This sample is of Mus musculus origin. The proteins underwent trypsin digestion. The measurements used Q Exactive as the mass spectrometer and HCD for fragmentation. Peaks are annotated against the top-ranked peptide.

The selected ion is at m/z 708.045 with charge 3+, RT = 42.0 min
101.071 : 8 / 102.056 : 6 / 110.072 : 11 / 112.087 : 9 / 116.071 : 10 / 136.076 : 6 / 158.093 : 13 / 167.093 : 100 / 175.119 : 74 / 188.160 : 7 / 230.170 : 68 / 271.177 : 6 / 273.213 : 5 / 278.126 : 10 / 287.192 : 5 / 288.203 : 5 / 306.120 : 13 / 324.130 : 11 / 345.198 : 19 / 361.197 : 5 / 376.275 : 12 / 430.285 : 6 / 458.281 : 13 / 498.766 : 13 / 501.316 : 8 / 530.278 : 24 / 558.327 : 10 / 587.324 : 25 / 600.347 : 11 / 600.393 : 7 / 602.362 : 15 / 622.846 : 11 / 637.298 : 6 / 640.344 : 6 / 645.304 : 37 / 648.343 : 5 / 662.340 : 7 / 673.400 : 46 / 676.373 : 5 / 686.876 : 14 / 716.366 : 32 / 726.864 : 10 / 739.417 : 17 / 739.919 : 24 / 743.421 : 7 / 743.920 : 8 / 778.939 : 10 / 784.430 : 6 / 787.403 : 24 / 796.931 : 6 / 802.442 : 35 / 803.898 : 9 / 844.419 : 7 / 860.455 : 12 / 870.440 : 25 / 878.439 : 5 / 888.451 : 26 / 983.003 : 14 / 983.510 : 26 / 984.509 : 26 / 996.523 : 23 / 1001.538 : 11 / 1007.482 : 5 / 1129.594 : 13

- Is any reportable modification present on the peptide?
  Yes. To be listed: a TMT 6/10/11-plex tag on the N-terminus, a TMT 6/10/11-plex tag on K6 and dioxidation on M11.

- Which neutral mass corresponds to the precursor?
  2121.113 Da, from (m/z − 1.00728) × 3.

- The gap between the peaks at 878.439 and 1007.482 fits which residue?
  The residue matching the gap of 129.043 is glutamate (E), residue mass 129.043.

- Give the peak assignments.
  {"y1": 175.119, "intact tag": 230.170, "b4": 645.304, "b3": 530.278, "y10^2+ isotope": 739.919, "y10^2+": 739.417, "b8^2+": 686.876, "y1-NH3": 158.093, "b11^2+": 860.455, "b7^2+": 622.846, "b6^2+": 558.327, "b10^2+": 778.939, "immonium R-NH3": 112.087, "immonium Q": 101.071, "b9^2+ isotope": 743.920, "int. LK[TMT6plex]E": 600.393, "b9^2+": 743.421, "y5": 637.298, "immonium E": 102.056, "y11^2+": 796.931, "y8": 1007.482, "b1": 287.192, "y7": 878.439}

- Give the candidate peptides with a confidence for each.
  1) [TMT6plex]-GQDDLK[TMT6plex]EQLAM[Dioxidation]VER (prob. 0.90)

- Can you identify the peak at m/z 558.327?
  The peak at m/z 558.327 is assigned to b6^2+, which represents the first 6 residues (GQDDLK), charge 2+.

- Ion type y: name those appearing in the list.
  y1, y5, y7, y8, y10 and y11.